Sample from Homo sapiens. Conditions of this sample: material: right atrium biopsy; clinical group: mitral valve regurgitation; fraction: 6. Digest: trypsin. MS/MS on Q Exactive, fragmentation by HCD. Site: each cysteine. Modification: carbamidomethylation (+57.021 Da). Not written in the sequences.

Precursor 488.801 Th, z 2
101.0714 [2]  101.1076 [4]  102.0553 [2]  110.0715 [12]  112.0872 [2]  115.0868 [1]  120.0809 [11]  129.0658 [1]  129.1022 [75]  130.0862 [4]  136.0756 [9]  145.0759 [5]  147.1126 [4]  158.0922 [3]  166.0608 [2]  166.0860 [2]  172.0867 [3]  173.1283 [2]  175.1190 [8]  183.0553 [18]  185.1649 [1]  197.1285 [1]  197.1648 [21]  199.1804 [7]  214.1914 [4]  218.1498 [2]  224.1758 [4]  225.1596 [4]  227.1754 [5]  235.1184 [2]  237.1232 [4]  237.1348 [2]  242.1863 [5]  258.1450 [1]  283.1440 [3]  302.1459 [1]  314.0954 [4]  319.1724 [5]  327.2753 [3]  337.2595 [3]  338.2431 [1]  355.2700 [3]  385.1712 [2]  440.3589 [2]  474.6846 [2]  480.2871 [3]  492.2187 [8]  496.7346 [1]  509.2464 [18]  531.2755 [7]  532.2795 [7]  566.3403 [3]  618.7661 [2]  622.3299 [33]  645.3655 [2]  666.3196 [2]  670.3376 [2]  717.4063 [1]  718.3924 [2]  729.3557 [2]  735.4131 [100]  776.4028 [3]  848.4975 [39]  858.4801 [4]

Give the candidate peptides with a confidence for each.
  KILIW(+3.99)SGR (confidence 90%)

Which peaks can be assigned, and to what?
735.4131 y(6), 848.4975 y(7), 622.3299 y(5), 509.2464 y(4), 492.2187 y(4)-NH3, 175.1190 y(1), 199.1804 int. IL-CO, 319.1724 y(3), 227.1754 int. IL, 242.1863 b(2), 101.1076 a(1), 224.1758 b(2)-H2O, 225.1596 b(2)-NH3, 214.1914 a(2), 337.2595 b(3)-H2O, 355.2700 b(3), 327.2753 a(3), 480.2871 parent-NH3^2, 158.0922 y(1)-NH3, 112.0872 R-NH3 immonium, 718.3924 y(6)-NH3, 338.2431 b(3)-NH3, 302.1459 y(3)-NH3, 717.4063 y(6)-H2O

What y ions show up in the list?
y1, y3, y4, y5, y6 and y7.

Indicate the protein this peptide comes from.
Protein FAM162A (FAM162A, Q96A26), residues 69 to 76.